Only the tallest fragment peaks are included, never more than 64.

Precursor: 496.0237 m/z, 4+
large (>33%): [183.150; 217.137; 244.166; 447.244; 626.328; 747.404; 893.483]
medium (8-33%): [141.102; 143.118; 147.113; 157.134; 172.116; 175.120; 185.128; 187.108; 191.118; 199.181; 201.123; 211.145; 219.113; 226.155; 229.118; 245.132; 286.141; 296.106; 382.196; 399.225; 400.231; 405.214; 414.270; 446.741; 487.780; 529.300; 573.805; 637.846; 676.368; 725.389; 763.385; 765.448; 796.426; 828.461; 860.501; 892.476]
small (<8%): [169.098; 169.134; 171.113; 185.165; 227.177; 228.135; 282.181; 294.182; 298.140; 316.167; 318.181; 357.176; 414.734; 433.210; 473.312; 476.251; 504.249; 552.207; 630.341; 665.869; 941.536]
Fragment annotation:
  147.11 y1 +K
  473.31 y5
  487.78 y10 2+
  573.81 y12 2+ +GD
  630.34 y13 2+ +I
  665.87 y14 2+ +A
  405.21 b3 +FK(+58.01)A
  892.48 b8
  446.74 b8 2+
  382.20 b10 3+ +DH
  316.17 b2-H2O
Peptide matches:
1. FK(+58.01)AFVAIGDHAGHVGLGVK (0.40)

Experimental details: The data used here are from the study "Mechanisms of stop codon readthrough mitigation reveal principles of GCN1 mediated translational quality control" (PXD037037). Species listed for the study: Caenorhabditis elegans and Homo sapiens. The sample was digested using trypsin. The mass spectrometer used was Q Exactive HF, with HCD as the fragmentation method.